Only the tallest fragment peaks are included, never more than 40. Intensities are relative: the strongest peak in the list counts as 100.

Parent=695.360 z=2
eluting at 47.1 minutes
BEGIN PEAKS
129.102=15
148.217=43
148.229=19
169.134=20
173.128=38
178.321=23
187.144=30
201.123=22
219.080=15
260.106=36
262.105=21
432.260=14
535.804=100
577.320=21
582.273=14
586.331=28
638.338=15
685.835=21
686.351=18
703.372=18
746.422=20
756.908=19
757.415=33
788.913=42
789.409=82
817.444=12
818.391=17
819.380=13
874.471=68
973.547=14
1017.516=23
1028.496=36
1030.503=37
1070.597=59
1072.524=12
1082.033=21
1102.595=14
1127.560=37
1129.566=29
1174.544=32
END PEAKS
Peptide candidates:
1) SMTPVGATNVGSIR, probability 99%
Share of listed intensity explained: 32%
Observed mass: 1388.705 Da
Order not shown by the fragments: S1-M2, T8-V10, G11-R14
Explained peaks:
BEGIN PEAKS
129.102=15 "none"
148.217=43 "none"
148.229=19 "none"
169.134=20 "none"
173.128=38 "none"
178.321=23 "none"
187.144=30 "none"
201.123=22 "none"
219.080=15 "b2"
260.106=36 "none"
262.105=21 "none"
432.260=14 "y4"
535.804=100 "y11²⁺"
577.320=21 "y12-H2O²⁺"
582.273=14 "none"
586.331=28 "y12²⁺"
638.338=15 "none"
685.835=21 "none"
686.351=18 "prec-H2O²⁺"
703.372=18 "none"
746.422=20 "y7"
756.908=19 "none"
757.415=33 "none"
788.913=42 "none"
789.409=82 "none"
817.444=12 "y8"
818.391=17 "none"
819.380=13 "none"
874.471=68 "y9"
973.547=14 "y10"
1017.516=23 "none"
1028.496=36 "none"
1030.503=37 "none"
1070.597=59 "y11"
1072.524=12 "none"
1082.033=21 "none"
1102.595=14 "none"
1127.560=37 "none"
1129.566=29 "none"
1174.544=32 "none"
END PEAKS

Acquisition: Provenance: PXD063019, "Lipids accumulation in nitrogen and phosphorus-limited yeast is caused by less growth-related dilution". The study covers Yarrowia lipolytica and Rhodotorula toruloides. Experimental condition: strain: IFO0880; material: cells; method: label-free data-dependent acquisition, Orbitrap Fusion Lumos. Proteins were digested with trypsin. The method of fragmentation was HCD.